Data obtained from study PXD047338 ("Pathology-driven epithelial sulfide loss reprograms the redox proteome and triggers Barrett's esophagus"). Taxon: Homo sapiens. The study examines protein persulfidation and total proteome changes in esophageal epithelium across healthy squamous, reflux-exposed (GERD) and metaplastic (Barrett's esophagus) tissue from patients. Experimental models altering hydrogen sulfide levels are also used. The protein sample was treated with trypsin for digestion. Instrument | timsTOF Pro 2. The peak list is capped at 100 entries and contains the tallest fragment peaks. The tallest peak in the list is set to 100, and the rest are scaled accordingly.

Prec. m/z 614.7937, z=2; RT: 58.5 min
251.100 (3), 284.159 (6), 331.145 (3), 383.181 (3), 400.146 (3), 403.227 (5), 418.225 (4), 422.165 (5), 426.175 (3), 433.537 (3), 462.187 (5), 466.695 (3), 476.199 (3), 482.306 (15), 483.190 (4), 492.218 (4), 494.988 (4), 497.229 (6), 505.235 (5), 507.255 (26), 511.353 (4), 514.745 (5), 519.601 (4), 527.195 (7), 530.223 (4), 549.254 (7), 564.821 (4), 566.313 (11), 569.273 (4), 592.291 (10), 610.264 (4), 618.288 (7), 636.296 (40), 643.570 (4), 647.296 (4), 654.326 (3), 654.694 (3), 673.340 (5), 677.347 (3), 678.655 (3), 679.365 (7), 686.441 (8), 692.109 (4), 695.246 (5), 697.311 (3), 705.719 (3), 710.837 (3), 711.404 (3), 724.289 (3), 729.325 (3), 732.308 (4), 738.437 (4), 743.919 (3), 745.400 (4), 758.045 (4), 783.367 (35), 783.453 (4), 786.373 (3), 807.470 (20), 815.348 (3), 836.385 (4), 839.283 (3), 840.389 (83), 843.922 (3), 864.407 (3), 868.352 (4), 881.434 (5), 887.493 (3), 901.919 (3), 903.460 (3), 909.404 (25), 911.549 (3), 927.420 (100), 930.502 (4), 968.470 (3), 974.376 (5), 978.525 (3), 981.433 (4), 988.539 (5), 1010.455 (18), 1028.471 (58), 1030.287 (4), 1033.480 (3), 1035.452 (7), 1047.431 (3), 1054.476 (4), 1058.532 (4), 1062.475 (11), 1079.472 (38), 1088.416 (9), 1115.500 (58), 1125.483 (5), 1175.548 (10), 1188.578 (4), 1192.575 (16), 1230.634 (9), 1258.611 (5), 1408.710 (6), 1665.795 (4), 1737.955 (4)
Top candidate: LSTSGFEWSSK (0.99)
Elemental formula: C55H81N13O19 | Mass error: -3.5 ppm | Explained intensity: 51% | Bond coverage: 7 of 10 | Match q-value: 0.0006 | Protein: Protein AHNAK2 (AHNAK2, Q8IVF2) | Protein's organism: Homo sapiens | Observed mass: 1227.573 Da
Identified fragments:
y4	507.26
y5	636.30
y6	783.37
y7	840.39
y8	927.42
y9	1028.47
y10	1115.50
y5-H2O	618.29
y6-H2O^2	383.18
y8-H2O	909.40
y9-H2O	1010.46
y10-H2O^2	549.25
b3-H2O	284.16